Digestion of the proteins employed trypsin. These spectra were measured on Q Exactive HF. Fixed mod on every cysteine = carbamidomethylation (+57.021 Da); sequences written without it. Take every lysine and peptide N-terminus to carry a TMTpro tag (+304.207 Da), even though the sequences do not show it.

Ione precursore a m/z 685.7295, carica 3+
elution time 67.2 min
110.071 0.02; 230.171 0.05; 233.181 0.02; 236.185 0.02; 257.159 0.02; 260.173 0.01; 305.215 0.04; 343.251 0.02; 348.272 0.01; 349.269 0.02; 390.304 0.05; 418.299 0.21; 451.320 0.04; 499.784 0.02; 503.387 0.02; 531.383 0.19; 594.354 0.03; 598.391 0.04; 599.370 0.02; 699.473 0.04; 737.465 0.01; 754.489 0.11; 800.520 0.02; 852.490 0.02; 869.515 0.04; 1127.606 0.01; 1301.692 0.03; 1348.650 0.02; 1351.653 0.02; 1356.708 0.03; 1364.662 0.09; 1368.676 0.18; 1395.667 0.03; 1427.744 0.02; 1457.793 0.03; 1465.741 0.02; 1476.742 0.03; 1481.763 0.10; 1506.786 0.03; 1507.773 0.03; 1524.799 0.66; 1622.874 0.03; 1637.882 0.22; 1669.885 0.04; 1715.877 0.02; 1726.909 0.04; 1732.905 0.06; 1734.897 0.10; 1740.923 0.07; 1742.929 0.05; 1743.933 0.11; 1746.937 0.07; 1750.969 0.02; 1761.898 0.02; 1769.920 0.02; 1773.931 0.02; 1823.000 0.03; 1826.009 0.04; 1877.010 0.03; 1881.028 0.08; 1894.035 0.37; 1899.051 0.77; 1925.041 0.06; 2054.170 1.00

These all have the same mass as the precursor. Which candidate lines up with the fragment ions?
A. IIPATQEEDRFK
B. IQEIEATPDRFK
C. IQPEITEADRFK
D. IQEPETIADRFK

The answer is A, IIPATQEEDRFK.

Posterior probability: 0.99
Marked peaks:
1524.799  y10+
1637.882  y11+
418.299  b1+
531.383  b2+
754.489  y3+
390.304  a1+
305.215  intact tag
869.515  y4+
699.473  b4+
598.391  y2+
451.320  y1+
1356.708  y8+
1507.773  y10-NH3+
1301.692  b9+
1506.786  y10-H2O+
1457.793  b10+
1427.744  y9+
852.490  y4-NH3+
503.387  a2+
499.784  y5++
800.520  b5+
737.465  y3-NH3+
1127.606  y6+